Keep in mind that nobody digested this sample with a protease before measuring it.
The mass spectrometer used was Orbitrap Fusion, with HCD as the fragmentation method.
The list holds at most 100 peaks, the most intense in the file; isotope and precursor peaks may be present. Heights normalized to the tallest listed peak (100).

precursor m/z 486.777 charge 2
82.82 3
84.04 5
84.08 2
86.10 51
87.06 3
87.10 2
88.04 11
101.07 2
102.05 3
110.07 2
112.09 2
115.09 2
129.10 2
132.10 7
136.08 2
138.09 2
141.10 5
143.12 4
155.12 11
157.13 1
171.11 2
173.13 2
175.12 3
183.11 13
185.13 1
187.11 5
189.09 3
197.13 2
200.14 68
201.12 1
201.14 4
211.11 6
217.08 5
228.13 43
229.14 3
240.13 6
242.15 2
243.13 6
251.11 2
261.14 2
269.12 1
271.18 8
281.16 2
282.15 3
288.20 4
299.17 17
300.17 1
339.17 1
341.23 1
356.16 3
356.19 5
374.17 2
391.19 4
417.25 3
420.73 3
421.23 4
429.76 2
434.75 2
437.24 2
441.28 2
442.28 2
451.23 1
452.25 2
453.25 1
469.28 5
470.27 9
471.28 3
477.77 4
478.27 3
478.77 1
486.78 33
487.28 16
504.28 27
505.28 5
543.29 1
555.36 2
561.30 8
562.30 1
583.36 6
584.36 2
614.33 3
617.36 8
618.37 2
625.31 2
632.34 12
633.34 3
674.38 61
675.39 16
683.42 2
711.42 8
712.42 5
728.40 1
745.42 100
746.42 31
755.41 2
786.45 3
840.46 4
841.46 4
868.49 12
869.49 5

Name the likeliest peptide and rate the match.
NLAGISERL
Probability: 99%
Competing matches: none close

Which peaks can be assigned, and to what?
immonium E-18 = 84.04, immonium L/I = 86.10, a1 = 87.06, immonium L/I isotope = 87.10, immonium E = 102.05, immonium R-17 = 112.09, y1 = 132.10, internal GI-28 = 143.12, internal LA-28 = 157.13, internal GI = 171.11, internal IS-28 = 173.13, internal IS-18 = 183.11, internal LA = 185.13, internal SE-28 = 189.09, a2 = 200.14, internal IS = 201.12, a2 isotope = 201.14, b2-17 = 211.11, internal SE = 217.08, b2 = 228.13, b2 isotope = 229.14, internal LAG = 242.15, a3 = 271.18, b3-18 = 281.16, b3-17 = 282.15, y2 = 288.20, b3 = 299.17, b3 isotope = 300.17, b4-17 = 339.17, b4 = 356.19, y3 = 417.25, b8^2 = 421.23, y8^2 = 429.76, a5 = 441.28, b5-17 = 452.25, b5 = 469.28, parent-18^2 = 477.77, parent-17^2 = 478.27, parent-17^2 isotope = 478.77, parent^2 = 486.78, parent^2 isotope = 487.28, y4 = 504.28, y4 isotope = 505.28, y5 = 617.36, y5 isotope = 618.37, y6 = 674.38, y6 isotope = 675.39, y7-17 = 728.40, y7 = 745.42, y7 isotope = 746.42

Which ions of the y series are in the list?
y1, y2, y3, y4, y5, y6, y7 and y8.

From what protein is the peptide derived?
Protein unc-45 homolog A (UNC45A, Q9H3U1), residues 759 to 767.

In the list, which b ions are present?
b2, b3, b4, b5 and b8.